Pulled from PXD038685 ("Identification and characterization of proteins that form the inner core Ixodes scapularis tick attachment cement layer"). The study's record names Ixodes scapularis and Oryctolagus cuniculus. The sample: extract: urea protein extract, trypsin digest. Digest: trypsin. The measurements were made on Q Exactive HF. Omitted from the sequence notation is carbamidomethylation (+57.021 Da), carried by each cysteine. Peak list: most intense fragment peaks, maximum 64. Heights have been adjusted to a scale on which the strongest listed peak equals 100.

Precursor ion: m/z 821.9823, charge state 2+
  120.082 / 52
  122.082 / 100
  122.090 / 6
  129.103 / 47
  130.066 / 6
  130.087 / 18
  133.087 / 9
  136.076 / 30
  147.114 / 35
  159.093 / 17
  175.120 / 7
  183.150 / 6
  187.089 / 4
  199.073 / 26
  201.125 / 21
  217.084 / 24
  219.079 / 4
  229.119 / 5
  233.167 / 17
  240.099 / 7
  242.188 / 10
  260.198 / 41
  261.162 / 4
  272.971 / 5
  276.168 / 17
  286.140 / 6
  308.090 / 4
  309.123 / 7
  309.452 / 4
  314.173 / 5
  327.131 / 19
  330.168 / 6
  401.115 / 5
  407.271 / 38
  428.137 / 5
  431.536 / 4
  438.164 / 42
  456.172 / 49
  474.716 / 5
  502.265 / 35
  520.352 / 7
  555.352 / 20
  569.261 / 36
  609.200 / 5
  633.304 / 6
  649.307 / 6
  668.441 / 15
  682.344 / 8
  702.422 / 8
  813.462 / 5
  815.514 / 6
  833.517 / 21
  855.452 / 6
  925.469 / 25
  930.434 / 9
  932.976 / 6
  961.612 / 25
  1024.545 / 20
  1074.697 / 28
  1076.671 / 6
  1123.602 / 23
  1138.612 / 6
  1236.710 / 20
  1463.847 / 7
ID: (-17.03)-QQSEILKDVVIFLK [99%]
Modified residues: cyclisation to pyroglutamate on the N-terminus | Precursor error: +9.7 ppm | Intensity explained: 61% | Bond coverage: 12 of 13 | Order not fixed by the main ion series: Q1-Q2
Peak annotations: F immonium 120.082, y1-H2O 129.103, y1-NH3 130.087, y1 147.114, internal-SE-H2O 199.073, internal-SE 217.084, internal-IF-CO 233.167, b2 240.099, y2-H2O 242.188, y2 260.198, internal-IF 261.162, b3-H2O 309.123, internal-DVV 314.173, b3 327.131, internal-SEI 330.168, y3 407.271, b4-H2O 438.164, b4 456.172, y4 520.352, b5 569.261, b6 682.344, prec-NH3²⁺ 813.462, y7-H2O 815.514, y7 833.517, b8 925.469, y8 961.612, b9 1024.545, y9 1074.697, b10 1123.602